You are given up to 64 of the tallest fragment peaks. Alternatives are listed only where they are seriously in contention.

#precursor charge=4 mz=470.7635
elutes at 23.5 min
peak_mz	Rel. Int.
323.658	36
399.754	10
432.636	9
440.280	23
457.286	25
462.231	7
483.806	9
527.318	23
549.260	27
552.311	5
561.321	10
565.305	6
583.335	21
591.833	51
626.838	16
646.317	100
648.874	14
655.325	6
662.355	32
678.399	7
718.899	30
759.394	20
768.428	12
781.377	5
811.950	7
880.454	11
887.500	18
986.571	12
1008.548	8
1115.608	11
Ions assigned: y(6) = 646.32, y(6) 2+ = 323.66, y(12) 2+ = 662.36, y(13) 2+ = 718.90, y(5) = 549.26, y(7) = 759.39, y(8) = 887.50, y(11) 2+ = 626.84, y(14) 2+ = 768.43, y(9) = 986.57, y(10) = 1115.61, b(11) 2+ = 561.32, y(15) 2+ = 811.95, y(4) = 462.23, b(11)-H2O 2+ = 552.31
Interpretation: IGSSVIAHEVKLPSGETR (confidence 99%)
Molecular formula: C81H138N24O27
Backbone bonds with an ion: 12 of 17
Order not shown by the fragments: I1-S3, G15-R18

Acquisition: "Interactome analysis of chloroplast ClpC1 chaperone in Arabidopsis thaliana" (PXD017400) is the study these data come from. The sample was sourced from Arabidopsis thaliana. In vivo substrate trapping of the chloroplast chaperone CLPC1 in Arabidopsis thaliana. Rosette leaf extracts from plants expressing STREPII-tagged CLPC1 wild type or a Walker B trap mutant were affinity purified and analysed by gel-slice LC-MS/MS to find enriched interactors. Sample details: material: rosette leaf, StrepTactin affinity eluate. Digestion protease: trypsin. Spectrometer: Q Exactive.